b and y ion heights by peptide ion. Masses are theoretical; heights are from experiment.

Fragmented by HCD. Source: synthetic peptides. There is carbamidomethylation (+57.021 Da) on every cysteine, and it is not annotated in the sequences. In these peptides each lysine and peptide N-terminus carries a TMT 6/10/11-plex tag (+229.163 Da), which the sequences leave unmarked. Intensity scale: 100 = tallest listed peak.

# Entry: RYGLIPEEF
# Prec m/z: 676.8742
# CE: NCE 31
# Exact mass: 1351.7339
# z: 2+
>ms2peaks
[832.5242, 100.0] "b5"
[594.3347, 83.3] "b8++"
[529.8134, 60.0] "b7++"
[521.2242, 56.7] "y4"
[416.7657, 33.3] "b5++"
[719.4402, 33.3] "b4"
[1058.6196, 20.0] "b7"
[166.0863, 16.7] "y1"
[465.2921, 16.7] "b6++"
[1187.6622, 10.0] "b8"
[295.1288, 6.7] "y2"
[360.2237, 6.7] "b4++"
[386.2713, 3.3] "b1"
[606.3561, 3.3] "b3"
$$$$

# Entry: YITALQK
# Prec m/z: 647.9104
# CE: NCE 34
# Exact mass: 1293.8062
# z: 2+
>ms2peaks
[393.2336, 100.0] "b1"
[789.5032, 88.0] "y5"
[376.2757, 67.0] "y1"
[506.3176, 62.0] "b2"
[902.5872, 60.0] "y6"
[504.3343, 51.0] "y2"
[678.4024, 45.0] "b4"
[607.3653, 44.0] "b3"
[617.4184, 44.0] "y3"
[688.4555, 36.0] "y4"
[791.4865, 35.0] "b5"
[919.5450, 16.0] "b6"
$$$$

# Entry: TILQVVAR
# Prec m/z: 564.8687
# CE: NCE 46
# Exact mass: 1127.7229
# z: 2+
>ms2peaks
[685.4355, 100.0] "y6"
[557.3860, 75.0] "b3"
[175.1190, 73.0] "y1"
[444.3019, 70.0] "b2"
[331.2179, 39.0] "b1"
[784.5130, 19.0] "b5"
[246.1561, 13.0] "y2"
[798.5196, 10.0] "y7"
[345.2245, 8.0] "y3"
[572.3515, 8.0] "y5"
[883.5814, 2.0] "b6"
$$$$

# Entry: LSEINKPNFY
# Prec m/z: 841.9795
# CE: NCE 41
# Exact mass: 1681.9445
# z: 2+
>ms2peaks
[559.3289, 100.0] "b3"
[343.2543, 49.0] "b1"
[786.4559, 46.0] "b5"
[430.2863, 35.0] "b2"
[672.4130, 35.0] "b4"
[572.3605, 30.0] "b6++"
[677.9084, 19.0] "b8++"
[897.5032, 13.0] "y5"
[540.2453, 9.0] "y4"
[1011.5461, 8.0] "y6"
[329.1496, 5.0] "y2"
[1124.6301, 4.0] "y7"
[1340.7048, 4.0] "y9"
[751.4426, 3.0] "b9++"
[182.0812, 2.0] "y1"
[620.8869, 2.0] "b7++"
[443.1925, 1.0] "y3"
[1143.7137, 1.0] "b6"
[1253.6727, 1.0] "y8"
$$$$

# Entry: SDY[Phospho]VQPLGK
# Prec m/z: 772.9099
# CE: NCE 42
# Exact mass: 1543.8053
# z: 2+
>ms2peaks
[643.4340, 100.0] "y4"
[432.2292, 89.0] "b2"
[433.2972, 61.0] "y2"
[376.2757, 46.0] "y1"
[675.2589, 45.0] "b3"
[902.3858, 36.0] "b5"
[774.3273, 31.0] "b4"
[317.2022, 18.0] "b1"
[546.3813, 12.0] "y3"
[771.4926, 9.0] "y5"
[870.5610, 7.0] "y6"
[1112.5227, 5.0] "b7"
$$$$

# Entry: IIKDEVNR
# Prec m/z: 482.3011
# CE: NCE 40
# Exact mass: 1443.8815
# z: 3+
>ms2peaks
[464.8152, 100.0] "b4++"
[175.1190, 93.0] "y1"
[529.3365, 88.0] "b5++"
[517.2729, 70.0] "y4"
[343.2543, 42.0] "b1"
[635.8922, 32.0] "b7++"
[388.2303, 28.0] "y3"
[551.8245, 28.0] "y7++"
[407.3018, 17.0] "b3++"
[456.3383, 17.0] "b2"
[632.2998, 15.0] "y5"
[578.8707, 13.0] "b6++"
[495.2825, 11.0] "y6++"
[289.1619, 8.0] "y2"
[989.5577, 4.0] "y6"
[1102.6418, 3.0] "y7"
$$$$

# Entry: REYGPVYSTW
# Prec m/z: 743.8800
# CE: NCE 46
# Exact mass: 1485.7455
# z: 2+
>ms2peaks
[416.7294, 100.0] "b5++"
[205.0972, 47.0] "y1"
[735.3987, 42.0] "b4"
[386.2713, 25.0] "b1"
[832.4515, 19.0] "b5"
[306.1448, 17.0] "y2"
[466.2636, 17.0] "b6++"
[931.5199, 17.0] "b6"
[515.3139, 13.0] "b2"
[678.3773, 11.0] "b3"
[547.7952, 3.0] "b7++"
$$$$

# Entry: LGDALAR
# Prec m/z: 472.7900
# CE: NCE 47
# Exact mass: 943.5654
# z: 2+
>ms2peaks
[515.3027, 100.0] "b3"
[175.1190, 71.0] "y1"
[430.2773, 44.0] "y4"
[586.3398, 31.0] "b4"
[246.1561, 9.0] "y2"
[343.2543, 9.0] "b1"
[400.2757, 9.0] "b2"
[602.3256, 5.0] "y6"
[699.4238, 4.0] "b5"
[359.2401, 3.0] "y3"
[545.3042, 2.0] "y5"
$$$$